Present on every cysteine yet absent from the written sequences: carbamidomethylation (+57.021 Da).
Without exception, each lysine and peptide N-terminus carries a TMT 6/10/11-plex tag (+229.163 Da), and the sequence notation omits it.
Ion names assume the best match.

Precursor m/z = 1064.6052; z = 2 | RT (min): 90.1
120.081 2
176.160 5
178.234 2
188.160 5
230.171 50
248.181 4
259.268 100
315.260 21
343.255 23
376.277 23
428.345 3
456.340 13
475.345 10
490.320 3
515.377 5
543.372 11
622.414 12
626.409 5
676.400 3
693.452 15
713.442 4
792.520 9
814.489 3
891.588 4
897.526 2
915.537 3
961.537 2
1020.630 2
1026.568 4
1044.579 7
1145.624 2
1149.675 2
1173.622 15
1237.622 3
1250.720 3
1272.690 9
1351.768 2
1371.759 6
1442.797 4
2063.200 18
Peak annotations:
120.081 → Imm-F
230.171 → tag ion
315.260 → a1
343.255 → b1
376.277 → y1
428.345 → a2
456.340 → b2
475.345 → y2
515.377 → a3
543.372 → b3
622.414 → y3
626.409 → b4-CH4SO
693.452 → y4
713.442 → b5-CH4SO
792.520 → y5
814.489 → b6-CH4SO
891.588 → y6
915.537 → b7-CH4SO
1020.630 → y7
1044.579 → b8-CH4SO
1149.675 → y8
1173.622 → b9-CH4SO
1237.622 → b9
1250.720 → y9
1272.690 → b10-CH4SO
1351.768 → y10
1371.759 → b11-CH4SO
1442.797 → b12-CH4SO
Possible identities:
- ILSM[Oxidation]STTEEVVAFVK: 99%
Modifications: oxidation on M4
Molecular formula: C90[13C]8H164N18[15N]2O29S
Explained intensity: 64%
Neutral mass: 2127.196 Da

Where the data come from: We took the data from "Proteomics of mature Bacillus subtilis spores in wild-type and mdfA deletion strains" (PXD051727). organism=Bacillus subtilis PY79. Sample details: strain: PY79; material: mature spores; extract: high pH reversed-phase peptide fraction; fraction: 5. Digest: trypsin. Measured on Orbitrap Fusion.